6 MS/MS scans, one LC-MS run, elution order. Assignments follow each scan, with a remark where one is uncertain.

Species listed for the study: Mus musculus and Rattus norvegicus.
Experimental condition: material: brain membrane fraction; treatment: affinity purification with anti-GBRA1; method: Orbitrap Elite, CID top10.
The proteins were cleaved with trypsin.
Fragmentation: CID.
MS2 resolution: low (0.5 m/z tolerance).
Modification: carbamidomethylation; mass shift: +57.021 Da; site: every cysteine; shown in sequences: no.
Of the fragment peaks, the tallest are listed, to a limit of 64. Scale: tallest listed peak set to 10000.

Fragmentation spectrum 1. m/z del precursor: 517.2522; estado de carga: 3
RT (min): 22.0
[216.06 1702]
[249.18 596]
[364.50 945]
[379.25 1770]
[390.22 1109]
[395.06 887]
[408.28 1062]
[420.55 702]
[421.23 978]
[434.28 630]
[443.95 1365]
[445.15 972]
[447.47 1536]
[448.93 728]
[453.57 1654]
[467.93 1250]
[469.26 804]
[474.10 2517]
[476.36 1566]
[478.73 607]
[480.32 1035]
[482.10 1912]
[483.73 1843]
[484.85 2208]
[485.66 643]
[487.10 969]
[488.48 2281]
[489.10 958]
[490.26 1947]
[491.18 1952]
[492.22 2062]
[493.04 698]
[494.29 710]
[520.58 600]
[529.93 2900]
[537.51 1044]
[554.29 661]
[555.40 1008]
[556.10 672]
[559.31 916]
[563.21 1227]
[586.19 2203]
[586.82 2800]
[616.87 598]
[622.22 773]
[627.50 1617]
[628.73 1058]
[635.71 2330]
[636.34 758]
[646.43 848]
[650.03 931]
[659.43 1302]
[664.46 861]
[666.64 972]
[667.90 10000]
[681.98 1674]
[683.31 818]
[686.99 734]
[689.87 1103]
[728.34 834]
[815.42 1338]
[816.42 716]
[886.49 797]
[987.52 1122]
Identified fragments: {"480.32": "y4", "728.34": "y6 +TM[Oxidation]", "815.42": "y7 +S", "408.28": "y7^2", "886.49": "y8 +A", "443.95": "y8^2", "987.52": "y9 +T", "494.29": "y9^2", "529.93": "y10^2 +A", "586.19": "y11^2 +L", "667.90": "y12^2 +Y", "488.48": "y13^3 +K", "216.06": "b2 +SK", "379.25": "b3 +Y", "492.22": "b4 +L", "563.21": "b5 +A", "664.46": "b6 +T", "646.43": "b6-H2O", "636.34": "a6", "493.04": "b4+i", "816.42": "y7+i"}
Leading candidate: SKYLATASTM[Oxidation]D[Dehydrated]HAR
Probability correct: 0.80
Not ruled out: SKYLATAST[Dehydrated]M[Oxidation]DHAR (prob. 0.05)
These differ only in where the modification sits.

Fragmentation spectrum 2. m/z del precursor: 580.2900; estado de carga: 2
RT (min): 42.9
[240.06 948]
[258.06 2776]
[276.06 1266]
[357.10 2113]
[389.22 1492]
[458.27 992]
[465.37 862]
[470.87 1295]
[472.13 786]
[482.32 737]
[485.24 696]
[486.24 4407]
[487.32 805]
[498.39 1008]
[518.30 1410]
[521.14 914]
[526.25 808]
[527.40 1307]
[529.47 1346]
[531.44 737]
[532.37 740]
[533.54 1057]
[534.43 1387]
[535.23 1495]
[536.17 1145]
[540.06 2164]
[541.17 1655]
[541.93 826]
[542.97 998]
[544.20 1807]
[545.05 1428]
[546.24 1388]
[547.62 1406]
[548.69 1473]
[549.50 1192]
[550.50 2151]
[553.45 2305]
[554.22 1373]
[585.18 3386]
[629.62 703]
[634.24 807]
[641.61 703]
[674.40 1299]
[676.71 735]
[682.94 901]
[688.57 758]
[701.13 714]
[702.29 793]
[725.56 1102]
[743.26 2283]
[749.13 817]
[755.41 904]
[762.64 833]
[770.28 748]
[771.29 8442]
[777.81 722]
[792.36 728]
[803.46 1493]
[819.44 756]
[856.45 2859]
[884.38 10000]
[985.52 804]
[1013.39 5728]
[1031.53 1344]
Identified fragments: {"276.06": "y2 +EK", "389.22": "y3 +I", "674.40": "y5 +VW", "803.46": "y6 +E", "357.10": "b3 +[Formyl]-RGD", "486.24": "b4 +E", "585.18": "b5 +V", "771.29": "b6 +W", "884.38": "b7 +I", "1013.39": "b8 +E", "258.06": "y2-H2O", "743.26": "a6", "487.32": "b4+i"}
Leading candidate: [Formyl]-RGDEVWIEK
Probability correct: 0.70

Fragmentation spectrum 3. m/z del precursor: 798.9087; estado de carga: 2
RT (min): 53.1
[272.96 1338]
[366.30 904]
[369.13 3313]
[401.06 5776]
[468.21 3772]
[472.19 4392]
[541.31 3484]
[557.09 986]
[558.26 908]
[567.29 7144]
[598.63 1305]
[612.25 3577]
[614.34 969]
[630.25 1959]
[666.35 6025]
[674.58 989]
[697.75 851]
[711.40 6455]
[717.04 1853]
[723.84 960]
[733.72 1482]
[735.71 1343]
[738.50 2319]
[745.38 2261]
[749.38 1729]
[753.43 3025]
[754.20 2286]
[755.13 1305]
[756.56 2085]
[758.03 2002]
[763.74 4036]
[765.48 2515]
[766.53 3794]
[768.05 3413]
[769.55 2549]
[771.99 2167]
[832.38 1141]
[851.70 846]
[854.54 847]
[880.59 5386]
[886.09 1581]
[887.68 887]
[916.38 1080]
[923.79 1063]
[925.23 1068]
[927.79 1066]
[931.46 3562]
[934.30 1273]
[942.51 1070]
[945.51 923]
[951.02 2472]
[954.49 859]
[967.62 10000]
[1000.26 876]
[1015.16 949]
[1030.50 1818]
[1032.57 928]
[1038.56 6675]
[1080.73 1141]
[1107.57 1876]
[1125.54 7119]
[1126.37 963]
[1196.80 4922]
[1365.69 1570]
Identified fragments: {"369.13": "y3 +HGR", "468.21": "y4 +V", "567.29": "y5 +V", "666.35": "y6 +V", "765.48": "y7 +V", "880.59": "y8 +D", "967.62": "y9 +S", "1038.56": "y10 +A", "1125.54": "y11 +S", "1196.80": "y12 +A", "711.40": "y14^2 +PQ", "272.96": "b2 +[Formyl]-FP", "401.06": "b3 +Q", "472.19": "b4 +A", "630.25": "b6 +SA", "832.38": "b8 +SD", "931.46": "b9 +V", "1030.50": "b10 +V", "1365.69": "b13 +VVH", "1107.57": "y11-H2O", "541.31": "b5-H2O", "612.25": "b6-H2O", "1126.37": "y11+i"}
Leading candidate: [Formyl]-FPQASASDVVVVHGR
Probability correct: 0.90
Elemental formula: C70H109N21O22

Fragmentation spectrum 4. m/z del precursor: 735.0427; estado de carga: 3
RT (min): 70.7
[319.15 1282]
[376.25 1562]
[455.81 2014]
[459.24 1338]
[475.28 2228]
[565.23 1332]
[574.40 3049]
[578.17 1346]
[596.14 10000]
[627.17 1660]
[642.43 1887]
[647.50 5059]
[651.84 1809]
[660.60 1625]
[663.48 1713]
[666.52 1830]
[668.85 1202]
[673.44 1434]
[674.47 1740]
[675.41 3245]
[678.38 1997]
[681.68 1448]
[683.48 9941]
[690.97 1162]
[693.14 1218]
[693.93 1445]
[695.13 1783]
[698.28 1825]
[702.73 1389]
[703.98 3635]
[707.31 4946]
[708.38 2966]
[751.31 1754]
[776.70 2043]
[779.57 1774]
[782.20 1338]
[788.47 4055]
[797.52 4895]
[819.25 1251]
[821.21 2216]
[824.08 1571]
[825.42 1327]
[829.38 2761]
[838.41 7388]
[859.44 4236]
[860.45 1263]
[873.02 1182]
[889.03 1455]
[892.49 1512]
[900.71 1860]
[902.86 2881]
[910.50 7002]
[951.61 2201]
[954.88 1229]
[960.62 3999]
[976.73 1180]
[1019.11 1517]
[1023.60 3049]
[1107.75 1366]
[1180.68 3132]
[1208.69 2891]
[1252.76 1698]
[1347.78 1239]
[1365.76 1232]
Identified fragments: {"376.25": "y3 +DNK", "596.14": "y5 +GY", "838.41": "y7 +LE", "951.61": "y8 +L", "1180.68": "y10 +N[Deamidated]N", "647.50": "y11^2 +L", "703.98": "y12^2 +I", "698.28": "b7", "797.52": "b8 +V", "910.50": "b9 +I", "1023.60": "b10 +L", "1252.76": "b12 +N[Deamidated]N", "627.17": "b12^2", "1365.76": "b13 +L", "683.48": "b13^2", "892.49": "b9-H2O", "1347.78": "b13-H2O", "674.47": "b13-H2O^2", "824.08": "b16-H2O^2"}
Leading candidate: VPEGDVTVILN[Deamidated]NLLEGYDNK
Probability correct: 0.50
Not ruled out: VPEGDVTVILNN[Deamidated]LLEGYDNK (prob. 0.35)
These differ only in where the modification sits.

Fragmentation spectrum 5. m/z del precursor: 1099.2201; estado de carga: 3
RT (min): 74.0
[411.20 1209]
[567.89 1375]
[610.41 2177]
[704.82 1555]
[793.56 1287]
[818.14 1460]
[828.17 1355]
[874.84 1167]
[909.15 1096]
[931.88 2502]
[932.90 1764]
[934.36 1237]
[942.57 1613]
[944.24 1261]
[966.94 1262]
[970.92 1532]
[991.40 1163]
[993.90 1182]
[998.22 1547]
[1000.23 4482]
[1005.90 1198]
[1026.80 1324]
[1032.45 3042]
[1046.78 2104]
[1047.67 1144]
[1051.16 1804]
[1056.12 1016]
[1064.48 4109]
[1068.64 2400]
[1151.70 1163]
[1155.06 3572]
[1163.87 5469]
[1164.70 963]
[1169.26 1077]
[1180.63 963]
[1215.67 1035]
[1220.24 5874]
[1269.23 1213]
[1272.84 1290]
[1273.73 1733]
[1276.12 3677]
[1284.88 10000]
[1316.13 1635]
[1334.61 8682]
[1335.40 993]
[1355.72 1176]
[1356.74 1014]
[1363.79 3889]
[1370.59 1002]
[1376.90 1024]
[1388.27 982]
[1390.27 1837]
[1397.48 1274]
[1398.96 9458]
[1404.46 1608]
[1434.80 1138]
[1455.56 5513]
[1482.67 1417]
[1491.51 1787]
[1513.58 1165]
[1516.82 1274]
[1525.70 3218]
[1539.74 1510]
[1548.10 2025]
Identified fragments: {"1363.79": "y12", "818.14": "y14^2 +RD", "874.84": "y15^2 +L", "931.88": "y16^2 +N[Deamidated]", "1000.23": "y17^2 +H", "1064.48": "y18^2 +Q", "1284.88": "y22^2", "1334.61": "y23^2 +V", "1398.96": "y24^2 +E", "1455.56": "y25^2 +L", "970.92": "y25^3", "1491.51": "y26^2 +A", "966.94": "b17^2", "1525.70": "b27^2", "610.41": "b6-H2O", "1516.82": "b27-H2O^2", "1163.87": "y20^2 or y10"}
Leading candidate: TVNALEVELQAQHN[Deamidated]LRDSLENTLTETEAR
Probability correct: 0.40
Not ruled out: TVNALEVELQAQHNLRDSLEN[Deamidated]TLTETEAR (prob. 0.35); TVNALEVELQAQ[Deamidated]HNLRDSLENTLTETEAR (prob. 0.10)
These differ only in where the modification sits.

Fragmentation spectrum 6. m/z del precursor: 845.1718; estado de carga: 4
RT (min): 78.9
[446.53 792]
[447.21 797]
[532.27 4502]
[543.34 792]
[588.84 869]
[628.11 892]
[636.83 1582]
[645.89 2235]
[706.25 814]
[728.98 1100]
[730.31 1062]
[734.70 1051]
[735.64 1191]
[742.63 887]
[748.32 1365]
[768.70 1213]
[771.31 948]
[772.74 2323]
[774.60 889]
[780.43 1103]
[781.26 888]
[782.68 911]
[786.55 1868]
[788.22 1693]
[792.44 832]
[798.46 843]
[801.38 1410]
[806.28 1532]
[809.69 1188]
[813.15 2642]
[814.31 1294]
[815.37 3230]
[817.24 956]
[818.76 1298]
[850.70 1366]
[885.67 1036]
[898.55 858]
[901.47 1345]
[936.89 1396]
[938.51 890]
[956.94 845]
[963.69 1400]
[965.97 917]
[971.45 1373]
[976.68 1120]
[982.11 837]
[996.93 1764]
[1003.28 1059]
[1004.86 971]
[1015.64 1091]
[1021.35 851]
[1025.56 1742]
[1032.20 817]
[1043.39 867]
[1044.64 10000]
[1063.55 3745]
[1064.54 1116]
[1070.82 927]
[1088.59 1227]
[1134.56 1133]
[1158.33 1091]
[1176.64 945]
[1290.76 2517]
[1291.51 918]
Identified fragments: {"806.28": "y8", "1063.55": "y10 +PC", "532.27": "y10^2", "1176.64": "y11 +L", "1044.64": "y21^2", "447.21": "b4", "748.32": "b7 +TTV", "1021.35": "b10 +SSV", "1134.56": "b11 +L", "1290.76": "b12 +R", "645.89": "b12^2", "1158.33": "b23^2", "730.31": "b7-H2O", "1064.54": "y10+i"}
Leading candidate: [Formyl]-DFVGTTVSSVLRPGGDVSGWGVLPCPVAHTQGP
Probability correct: 0.25